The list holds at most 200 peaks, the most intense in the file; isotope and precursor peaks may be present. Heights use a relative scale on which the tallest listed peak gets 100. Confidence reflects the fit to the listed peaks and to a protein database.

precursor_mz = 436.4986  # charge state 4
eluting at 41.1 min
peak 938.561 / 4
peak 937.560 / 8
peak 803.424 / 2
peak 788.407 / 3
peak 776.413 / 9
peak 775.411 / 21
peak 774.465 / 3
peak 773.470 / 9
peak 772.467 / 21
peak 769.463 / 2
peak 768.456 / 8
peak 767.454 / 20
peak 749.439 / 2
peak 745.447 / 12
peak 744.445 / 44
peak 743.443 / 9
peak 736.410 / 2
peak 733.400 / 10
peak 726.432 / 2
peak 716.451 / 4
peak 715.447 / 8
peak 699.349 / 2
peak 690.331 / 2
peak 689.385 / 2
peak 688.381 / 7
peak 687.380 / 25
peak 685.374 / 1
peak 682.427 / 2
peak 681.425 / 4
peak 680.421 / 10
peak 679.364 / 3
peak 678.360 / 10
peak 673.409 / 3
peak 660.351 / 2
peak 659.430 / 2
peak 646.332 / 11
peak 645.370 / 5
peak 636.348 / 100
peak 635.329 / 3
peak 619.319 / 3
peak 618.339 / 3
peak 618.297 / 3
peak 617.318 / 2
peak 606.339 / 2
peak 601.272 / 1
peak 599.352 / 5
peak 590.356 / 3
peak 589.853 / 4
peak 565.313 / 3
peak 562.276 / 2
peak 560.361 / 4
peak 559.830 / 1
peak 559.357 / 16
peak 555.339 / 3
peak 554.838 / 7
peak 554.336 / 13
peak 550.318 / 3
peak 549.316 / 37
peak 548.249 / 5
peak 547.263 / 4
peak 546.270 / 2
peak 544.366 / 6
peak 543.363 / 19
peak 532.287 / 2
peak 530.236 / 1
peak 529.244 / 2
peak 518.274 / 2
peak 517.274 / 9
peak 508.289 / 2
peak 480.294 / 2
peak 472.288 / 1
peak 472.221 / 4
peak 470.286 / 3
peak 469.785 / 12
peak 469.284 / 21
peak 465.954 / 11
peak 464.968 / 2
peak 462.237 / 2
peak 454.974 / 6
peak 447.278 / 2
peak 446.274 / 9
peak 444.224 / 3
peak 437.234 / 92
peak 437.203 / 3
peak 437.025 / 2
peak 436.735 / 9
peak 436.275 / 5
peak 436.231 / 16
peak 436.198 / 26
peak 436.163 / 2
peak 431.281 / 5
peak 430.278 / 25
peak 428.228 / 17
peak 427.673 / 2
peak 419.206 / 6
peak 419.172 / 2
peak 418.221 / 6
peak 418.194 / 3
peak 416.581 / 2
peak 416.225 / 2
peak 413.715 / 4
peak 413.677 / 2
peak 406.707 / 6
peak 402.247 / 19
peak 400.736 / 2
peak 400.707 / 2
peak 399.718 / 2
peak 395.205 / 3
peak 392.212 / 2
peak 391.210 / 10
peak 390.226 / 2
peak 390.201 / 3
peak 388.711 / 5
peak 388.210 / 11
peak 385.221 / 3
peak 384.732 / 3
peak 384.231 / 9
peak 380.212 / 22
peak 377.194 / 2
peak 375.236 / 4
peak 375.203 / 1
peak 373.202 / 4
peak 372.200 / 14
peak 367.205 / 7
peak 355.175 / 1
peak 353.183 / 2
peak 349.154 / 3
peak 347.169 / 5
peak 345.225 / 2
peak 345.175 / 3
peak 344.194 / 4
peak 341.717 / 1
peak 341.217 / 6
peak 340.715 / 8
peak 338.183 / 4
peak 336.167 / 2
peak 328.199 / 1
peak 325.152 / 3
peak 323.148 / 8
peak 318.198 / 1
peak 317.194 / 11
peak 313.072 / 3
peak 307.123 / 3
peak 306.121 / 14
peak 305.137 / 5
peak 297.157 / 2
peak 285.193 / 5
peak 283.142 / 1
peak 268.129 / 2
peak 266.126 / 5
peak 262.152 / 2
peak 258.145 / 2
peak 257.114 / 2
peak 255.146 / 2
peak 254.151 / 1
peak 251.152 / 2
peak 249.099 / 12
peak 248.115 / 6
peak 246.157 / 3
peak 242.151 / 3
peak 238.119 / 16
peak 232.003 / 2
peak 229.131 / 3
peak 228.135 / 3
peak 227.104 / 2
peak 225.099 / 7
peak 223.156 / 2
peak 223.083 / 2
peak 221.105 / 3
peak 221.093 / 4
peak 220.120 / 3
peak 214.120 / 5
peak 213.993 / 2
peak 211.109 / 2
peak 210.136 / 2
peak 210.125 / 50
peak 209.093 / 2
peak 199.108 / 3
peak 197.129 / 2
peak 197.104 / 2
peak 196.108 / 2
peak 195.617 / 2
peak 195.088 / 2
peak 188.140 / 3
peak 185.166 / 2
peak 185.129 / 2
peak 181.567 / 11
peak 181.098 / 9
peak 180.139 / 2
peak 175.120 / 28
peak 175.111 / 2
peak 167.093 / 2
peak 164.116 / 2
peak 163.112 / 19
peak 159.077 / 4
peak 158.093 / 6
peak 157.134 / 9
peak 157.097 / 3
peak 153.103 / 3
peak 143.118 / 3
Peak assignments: 175.120: y1, 246.157: y2, 317.194: y3, 430.278: y4, 543.363: y5, 680.421: y6, 340.715: y6++, 767.454: y7, 384.231: y7++, 937.560: y8, 469.284: y8++, 554.336: y9++, 589.853: y10++, 266.126: b2, 323.148: b3, 283.142: b5++, 532.287: b9++, 158.093: y1-NH3, 229.131: y2-NH3, 749.439: y7-H2O, 645.370: y11-H2O++, 248.115: b2-H2O, 249.099: b2-NH3, 305.137: b3-H2O, 306.121: b3-NH3, 418.221: b4-H2O, 419.206: b4-NH3, 547.263: b5-H2O, 548.249: b5-NH3, 618.297: b6-H2O, 788.407: b7-H2O, 338.183: SHI internal, 377.194: K[Acetyl]SH-H2O internal, 395.205: K[Acetyl]SH internal, 508.289: K[Acetyl]SHI internal, 565.313: K[Acetyl]K[Acetyl]SH internal, 143.118: imm K(ac), 307.123: b3-NH3 13C, 318.198: y3 13C, 341.217: y6++ 13C, 341.717: y6++ 13C2, 384.732: y7++ 13C, 431.281: y4 13C, 469.785: y8++ 13C, 470.286: y8++ 13C2, 544.366: y5 13C, 554.838: y9++ 13C, 555.339: y9++ 13C2, 590.356: y10++ 13C, 681.425: y6 13C, 682.427: y6 13C2, 768.456: y7 13C, 769.463: y7 13C2, 938.561: y8 13C
Plausible peptides: {"QHGLEAK[Acetyl]K[Acetyl]SHILAAR": "90%"}
Mods: acetylation on K7 and acetylation on K8
Chemical formula: C76H127N25O22
Error: +3.7 ppm
Organism: Saccharomyces cerevisiae
Residues whose order the peaks leave open: Q1-H2, L4-E5

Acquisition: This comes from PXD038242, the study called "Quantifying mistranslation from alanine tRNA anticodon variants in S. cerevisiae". This sample is of Saccharomyces cerevisiae origin. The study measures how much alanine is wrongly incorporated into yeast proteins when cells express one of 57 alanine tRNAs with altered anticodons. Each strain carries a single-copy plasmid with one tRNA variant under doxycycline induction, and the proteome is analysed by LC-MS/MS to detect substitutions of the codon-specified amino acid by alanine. Digestion of the proteins employed trypsin. Setup: Orbitrap Eclipse, HCD.